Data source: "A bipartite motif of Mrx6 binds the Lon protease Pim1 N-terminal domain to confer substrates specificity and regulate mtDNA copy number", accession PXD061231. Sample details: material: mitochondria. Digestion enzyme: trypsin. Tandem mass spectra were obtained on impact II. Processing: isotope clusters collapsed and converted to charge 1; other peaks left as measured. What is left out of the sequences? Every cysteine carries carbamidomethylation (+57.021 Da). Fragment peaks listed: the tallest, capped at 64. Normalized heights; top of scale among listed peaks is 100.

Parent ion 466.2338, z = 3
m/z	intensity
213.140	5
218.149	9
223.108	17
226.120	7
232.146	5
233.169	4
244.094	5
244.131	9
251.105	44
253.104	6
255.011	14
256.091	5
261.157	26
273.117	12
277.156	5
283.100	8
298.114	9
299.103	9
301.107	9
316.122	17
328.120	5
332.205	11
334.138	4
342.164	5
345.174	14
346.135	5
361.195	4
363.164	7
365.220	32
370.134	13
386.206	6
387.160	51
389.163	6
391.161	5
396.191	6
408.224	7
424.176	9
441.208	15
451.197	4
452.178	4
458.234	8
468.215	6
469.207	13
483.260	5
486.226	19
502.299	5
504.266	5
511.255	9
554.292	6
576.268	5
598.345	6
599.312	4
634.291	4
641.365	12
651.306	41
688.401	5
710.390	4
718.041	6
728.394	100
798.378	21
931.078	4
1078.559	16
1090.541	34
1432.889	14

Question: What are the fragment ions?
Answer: 261.157: y2 | 408.224: y3 | 651.306: y6 | 798.378: y7 | 361.195: y10+++ | 316.122: b3 | 387.160: b4 | 486.226: b5 | 599.312: b6 | 244.131: y2-NH3 | 576.268: y5-H2O | 634.291: y6-NH3 | 298.114: b3-H2O | 299.103: b3-NH3 | 370.134: b4-NH3 | 468.215: b5-H2O | 469.207: b5-NH3 | 458.234: a5 | 273.117: internal SNA | 334.138: internal FGE | 391.161: internal FGEG

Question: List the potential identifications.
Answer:
  NSNAVIFGEGFNK (confidence 99%)